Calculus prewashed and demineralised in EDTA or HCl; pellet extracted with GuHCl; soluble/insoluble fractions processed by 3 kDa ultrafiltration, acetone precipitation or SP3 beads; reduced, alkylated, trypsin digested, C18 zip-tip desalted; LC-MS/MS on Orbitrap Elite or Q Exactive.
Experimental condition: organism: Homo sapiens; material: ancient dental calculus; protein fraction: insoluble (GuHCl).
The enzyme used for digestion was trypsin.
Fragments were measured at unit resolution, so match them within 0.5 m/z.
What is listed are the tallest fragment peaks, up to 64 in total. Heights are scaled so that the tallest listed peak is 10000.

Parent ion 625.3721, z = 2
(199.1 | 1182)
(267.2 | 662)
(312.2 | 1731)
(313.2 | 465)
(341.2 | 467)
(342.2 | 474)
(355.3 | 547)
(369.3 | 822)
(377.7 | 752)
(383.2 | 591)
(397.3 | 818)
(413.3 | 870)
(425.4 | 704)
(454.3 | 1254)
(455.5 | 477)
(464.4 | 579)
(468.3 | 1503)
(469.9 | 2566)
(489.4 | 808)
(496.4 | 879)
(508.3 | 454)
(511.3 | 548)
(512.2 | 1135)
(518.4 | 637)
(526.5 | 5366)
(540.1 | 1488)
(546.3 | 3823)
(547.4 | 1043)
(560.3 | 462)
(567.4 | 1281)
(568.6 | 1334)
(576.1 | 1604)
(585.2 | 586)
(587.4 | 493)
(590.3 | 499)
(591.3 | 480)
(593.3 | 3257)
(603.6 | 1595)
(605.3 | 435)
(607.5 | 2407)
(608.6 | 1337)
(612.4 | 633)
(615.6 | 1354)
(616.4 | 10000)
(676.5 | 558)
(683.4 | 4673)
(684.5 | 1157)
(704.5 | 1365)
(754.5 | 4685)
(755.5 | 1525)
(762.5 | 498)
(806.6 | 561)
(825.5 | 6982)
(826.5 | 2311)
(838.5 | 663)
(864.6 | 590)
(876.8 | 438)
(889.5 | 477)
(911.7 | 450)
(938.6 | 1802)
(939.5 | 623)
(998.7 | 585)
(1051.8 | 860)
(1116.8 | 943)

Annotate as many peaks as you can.
489.4 y4, 546.3 y5 +G, 683.4 y6 +H, 342.2 y6 2+, 754.5 y7 +A, 377.7 y7 2+, 825.5 y8 +A, 413.3 y8 2+, 938.6 y9 +I, 469.9 y9 2+, 1051.8 y10 +L, 526.5 y10 2+, 576.1 y11 2+ +V, 199.1 b2 +VV, 312.2 b3 +L, 425.4 b4 +I, 496.4 b5 +A, 567.4 b6 +A, 704.5 b7 +H, 397.3 a4, 468.3 a5, 676.5 a7, 616.4 precursor-H2O 2+, 547.4 y5 iso1, 684.5 y6 iso1, 755.5 y7 iso1, 826.5 y8 iso1, 939.5 y9 iso1

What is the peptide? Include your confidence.
VVLIAAHGNSLR
Reliability: secure, 99%

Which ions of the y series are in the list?
y4, y5, y6, y7, y8, y9, y10 and y11.